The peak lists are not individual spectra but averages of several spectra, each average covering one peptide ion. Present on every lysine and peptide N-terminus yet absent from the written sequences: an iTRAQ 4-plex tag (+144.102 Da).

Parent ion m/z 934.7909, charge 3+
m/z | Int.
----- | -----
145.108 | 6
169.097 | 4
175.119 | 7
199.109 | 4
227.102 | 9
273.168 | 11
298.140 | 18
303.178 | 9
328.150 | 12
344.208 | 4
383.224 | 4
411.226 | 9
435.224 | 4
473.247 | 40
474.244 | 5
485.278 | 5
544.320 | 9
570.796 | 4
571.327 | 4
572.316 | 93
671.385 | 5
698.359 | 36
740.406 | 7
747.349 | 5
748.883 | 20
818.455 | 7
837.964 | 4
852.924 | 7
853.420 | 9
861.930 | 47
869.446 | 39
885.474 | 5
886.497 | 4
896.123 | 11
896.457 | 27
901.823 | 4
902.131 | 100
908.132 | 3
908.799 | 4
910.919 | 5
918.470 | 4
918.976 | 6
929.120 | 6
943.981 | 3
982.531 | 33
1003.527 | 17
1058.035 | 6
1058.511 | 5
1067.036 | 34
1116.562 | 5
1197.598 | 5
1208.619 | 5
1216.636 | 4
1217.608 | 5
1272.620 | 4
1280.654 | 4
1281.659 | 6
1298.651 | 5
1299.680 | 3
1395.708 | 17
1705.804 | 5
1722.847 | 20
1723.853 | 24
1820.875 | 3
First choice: QAEVPAEIPETPTGHGQFSVLS(ph)QR
Estimated confidence: 0.85
Alternatives: QAEVPAEIPETPTGHGQFS(ph)VLSQR (0.10)
These differ only in where the modification sits.
Mods: phosphorylation on S22
Monoisotopic mass: 2801.3507 Da
Protein's organism: Mus musculus
Stretches of unproven order: P5-A6, P9-E10, P12-S22
Fragment assignments (first sequence): {"cleaved tag": 145.108, "int PA": 169.097, "y1": 175.119, "int TP": 199.109, "int PE": 227.102, "b1": 273.168, "int PAE": 298.140, "y2": 303.178, "int PET": 328.150, "b2": 344.208, "int PAEI": 411.226, "b3": 473.247, "b3+i": 474.244, "y4-H3PO4": 485.278, "a4": 544.320, "y10-H3PO4^2": 570.796, "b4": 572.316, "y6-H3PO4": 671.385, "y13-H3PO4^2": 698.359, "b6": 740.406, "y13^2": 747.349, "y14-H3PO4^2": 748.883, "y7-H3PO4": 818.455, "y16-H3PO4^2": 861.930, "b7": 869.446, "precursor-H3PO4^3": 902.131, "y16^2": 910.919, "y17-H3PO4^2": 918.470, "y17-H3PO4^2+i": 918.976, "precursor-NH3^3": 929.120, "b8": 982.531, "y9-H3PO4": 1003.527, "y20-H3PO4^2": 1067.036, "b10": 1208.619, "y12-H3PO4": 1298.651, "y13-H3PO4": 1395.708, "y16-H3PO4": 1722.847, "y16-H3PO4+i": 1723.853}

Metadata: Taxon: Mus musculus. Fragmentation: HCD.